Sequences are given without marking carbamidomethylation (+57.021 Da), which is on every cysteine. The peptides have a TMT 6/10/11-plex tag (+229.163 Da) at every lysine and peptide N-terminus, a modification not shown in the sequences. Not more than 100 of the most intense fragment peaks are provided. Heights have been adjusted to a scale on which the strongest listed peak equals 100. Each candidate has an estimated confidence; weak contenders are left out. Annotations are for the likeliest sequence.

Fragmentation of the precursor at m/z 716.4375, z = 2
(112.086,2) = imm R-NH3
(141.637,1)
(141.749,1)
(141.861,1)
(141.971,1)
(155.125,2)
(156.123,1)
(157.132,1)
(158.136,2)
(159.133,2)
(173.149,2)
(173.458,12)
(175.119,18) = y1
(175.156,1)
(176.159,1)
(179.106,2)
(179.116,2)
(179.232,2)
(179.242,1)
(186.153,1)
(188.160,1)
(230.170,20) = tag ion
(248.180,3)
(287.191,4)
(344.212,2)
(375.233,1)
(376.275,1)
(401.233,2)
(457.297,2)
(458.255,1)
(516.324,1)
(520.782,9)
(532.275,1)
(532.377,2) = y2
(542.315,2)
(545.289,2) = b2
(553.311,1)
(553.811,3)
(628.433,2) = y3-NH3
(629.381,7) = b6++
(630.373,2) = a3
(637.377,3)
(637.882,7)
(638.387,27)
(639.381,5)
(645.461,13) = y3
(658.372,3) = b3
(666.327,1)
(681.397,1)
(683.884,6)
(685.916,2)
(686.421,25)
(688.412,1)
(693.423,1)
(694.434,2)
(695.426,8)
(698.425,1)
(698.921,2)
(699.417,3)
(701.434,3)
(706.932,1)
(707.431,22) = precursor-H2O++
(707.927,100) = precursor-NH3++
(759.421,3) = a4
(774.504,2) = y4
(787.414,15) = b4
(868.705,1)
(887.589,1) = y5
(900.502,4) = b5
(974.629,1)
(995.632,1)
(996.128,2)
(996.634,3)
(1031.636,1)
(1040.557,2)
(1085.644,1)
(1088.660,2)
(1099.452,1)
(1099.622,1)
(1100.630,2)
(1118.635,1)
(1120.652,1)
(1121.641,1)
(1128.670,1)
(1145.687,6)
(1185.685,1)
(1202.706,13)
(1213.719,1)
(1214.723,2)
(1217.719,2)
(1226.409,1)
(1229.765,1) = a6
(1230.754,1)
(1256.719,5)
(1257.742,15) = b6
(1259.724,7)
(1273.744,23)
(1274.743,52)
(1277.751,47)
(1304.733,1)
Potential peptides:
1) WELELKR	90%
Mods: only the fixed ones; Formula: C61[13C]8H112N14[15N]2O16; Theoretical neutral mass: 1430.8651 Da; Intensity explained: 40%; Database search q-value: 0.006; From protein: E1A-binding protein p400 (EP400, Q96L91); Position in protein: 1155-1161

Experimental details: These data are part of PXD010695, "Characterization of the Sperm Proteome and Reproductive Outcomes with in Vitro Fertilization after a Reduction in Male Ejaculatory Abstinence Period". The sample was sourced from Homo sapiens. Recorded for this sample: material: sperm from semen; clinical group: normal. Digestion protease: trypsin. Instrument: Orbitrap Fusion, HCD.